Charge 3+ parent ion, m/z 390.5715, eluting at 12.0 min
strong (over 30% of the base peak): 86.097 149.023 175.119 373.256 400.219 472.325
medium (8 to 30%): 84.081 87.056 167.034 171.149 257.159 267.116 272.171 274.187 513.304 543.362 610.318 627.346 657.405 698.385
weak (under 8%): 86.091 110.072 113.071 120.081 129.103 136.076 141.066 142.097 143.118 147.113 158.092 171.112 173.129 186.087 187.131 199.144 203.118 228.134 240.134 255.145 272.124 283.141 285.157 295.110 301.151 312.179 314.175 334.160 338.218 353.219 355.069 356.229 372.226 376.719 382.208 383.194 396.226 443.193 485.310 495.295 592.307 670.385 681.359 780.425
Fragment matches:
* 175.119 = y1
* 274.187 = y2
* 373.256 = y3
* 187.131 = y3^2+
* 472.325 = y4
* 543.362 = y5
* 657.405 = y6
* 301.151 = b3
* 400.219 = b4
* 513.304 = b5
* 627.346 = b6
* 314.175 = b6^2+
* 698.385 = b7
* 158.092 = y1-NH3
* 356.229 = y3-NH3
* 283.141 = b3-H2O
* 382.208 = b4-H2O
* 383.194 = b4-NH3
* 495.295 = b5-H2O
* 610.318 = b6-NH3
* 681.359 = b7-NH3
* 780.425 = b8-NH3
* 372.226 = a4
* 485.310 = a5
* 670.385 = a7
* 143.118 = int(AV-CO)
* 171.112 = int(AV)
* 171.149 = int(VV-CO)
* 186.087 = int(NA)
* 199.144 = int(VV)
* 228.134 = int(LN)
* 272.124 = int(GDV)
* 285.157 = int(NAV)
* 84.081 = Imm-K-NH3
* 86.097 = Imm-L/I
* 87.056 = Imm-N
Peptide: KGDVLNAVVVR
Match confidence: 99%
Next best: -
Modifications: none; Theoretical neutral mass: 1168.6928 Da; Precursor error: -0.1 ppm; Cleavages seen: 8 of 10; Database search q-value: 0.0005; Order not shown by the fragments: K1-D3

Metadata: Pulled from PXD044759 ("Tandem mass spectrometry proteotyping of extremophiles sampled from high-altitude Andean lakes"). Environmental isolates cultivated from high-altitude Andean lakes were identified by tandem mass spectrometry proteotyping and compared with 16S rRNA gene sequencing. This dataset holds the shotgun proteome of isolate SS13, a potential new genus related to Chromatiaceae/Alteromonadaceae, searched against a Rheinheimera pan-proteome and its own genome-derived database. Experimental condition: organism: unclassified Chromatiaceae bacterium; strain: isolate SS13; material: cells. Proteolysis was carried out with trypsin. The instrument was Q Exactive HF.